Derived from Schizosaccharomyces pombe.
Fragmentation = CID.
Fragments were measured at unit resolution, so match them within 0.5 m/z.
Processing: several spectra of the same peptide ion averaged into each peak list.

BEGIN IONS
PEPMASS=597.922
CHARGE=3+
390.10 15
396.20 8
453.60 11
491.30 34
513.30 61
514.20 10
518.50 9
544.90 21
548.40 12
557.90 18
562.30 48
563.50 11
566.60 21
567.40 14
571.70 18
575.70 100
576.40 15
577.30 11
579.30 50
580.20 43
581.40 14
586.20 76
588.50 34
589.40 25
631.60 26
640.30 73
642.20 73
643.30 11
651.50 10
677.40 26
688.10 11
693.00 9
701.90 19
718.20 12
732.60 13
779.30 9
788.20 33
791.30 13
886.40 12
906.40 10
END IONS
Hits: {"AQEALEDEDNDATNEK": 0.99}
Matched intensity: 53%
Organism: Schizosaccharomyces pombe
Order taken from the database: A1-E3, A4-L5, N14-K16
What each peak is: 390.10: y3, 396.20: y7++, 453.60: y8++, 491.30: y4, 513.30: b5, 514.20: b5 isotope, 518.50: y9++, 562.30: y5, 575.70: y10++, 640.30: y11++, 642.20: b6 or b12-H2O++, 651.50: b12++, 677.40: y6, 693.00: b13-H2O++, 701.90: b13++, 732.60: y13++, 791.30: y7, 886.40: b8, 906.40: y8